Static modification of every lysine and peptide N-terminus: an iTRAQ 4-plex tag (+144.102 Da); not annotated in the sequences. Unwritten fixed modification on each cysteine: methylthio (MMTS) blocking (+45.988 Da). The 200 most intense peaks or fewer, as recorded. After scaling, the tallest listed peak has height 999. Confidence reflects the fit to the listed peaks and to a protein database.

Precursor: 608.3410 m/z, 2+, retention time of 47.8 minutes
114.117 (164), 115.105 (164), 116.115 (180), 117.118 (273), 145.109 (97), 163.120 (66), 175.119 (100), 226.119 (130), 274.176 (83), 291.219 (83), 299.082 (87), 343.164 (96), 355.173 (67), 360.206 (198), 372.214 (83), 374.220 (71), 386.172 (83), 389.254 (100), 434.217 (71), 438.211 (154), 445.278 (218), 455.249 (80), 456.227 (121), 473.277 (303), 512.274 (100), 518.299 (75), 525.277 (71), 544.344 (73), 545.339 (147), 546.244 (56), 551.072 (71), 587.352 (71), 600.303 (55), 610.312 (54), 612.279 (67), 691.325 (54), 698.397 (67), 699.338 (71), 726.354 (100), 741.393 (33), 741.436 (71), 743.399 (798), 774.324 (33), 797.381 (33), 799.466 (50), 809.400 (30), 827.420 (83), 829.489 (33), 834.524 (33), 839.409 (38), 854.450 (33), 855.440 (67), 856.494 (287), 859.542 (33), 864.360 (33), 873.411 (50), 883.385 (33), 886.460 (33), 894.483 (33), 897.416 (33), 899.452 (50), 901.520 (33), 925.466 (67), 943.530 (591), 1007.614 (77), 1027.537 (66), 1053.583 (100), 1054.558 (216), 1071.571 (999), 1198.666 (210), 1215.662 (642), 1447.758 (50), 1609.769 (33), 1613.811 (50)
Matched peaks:
175.119	y1
389.254	y3
518.299	y4
743.399	y6
372.214	y6^2+
856.494	y7
943.530	y8
360.206	b2
473.277	b3
698.397	b5
145.109	tag ion
114.117	reporter ion
115.105	reporter ion
116.115	reporter ion
117.118	reporter ion
Candidates, best first: {"QSLPQETLR": "99%"}
Elemental formula: C49[13C]3H90N15[15N]O17; Cleavages seen: 6 of 8; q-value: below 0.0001; Protein: Glycine--tRNA ligase beta subunit (glyS, B5EMS4); Residues: 65-73; Protein's organism: Acidithiobacillus ferrooxidans; Measured neutral mass: 1214.667 Da; Order not shown by the fragments: P4-Q5, T7-L8

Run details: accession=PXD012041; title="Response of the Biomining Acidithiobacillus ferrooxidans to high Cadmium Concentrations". Sampled organism(s): Acidithiobacillus ferrooxidans ATCC 53993. Sample conditions: strain: ATCC 53993; material: cells; itraq mix: control (114), adapted to 100 mM CdSO4 (115), 60 min shock in 75 mM CdSO4 (116). Digestion was done with trypsin. Data acquired on TripleTOF 5600.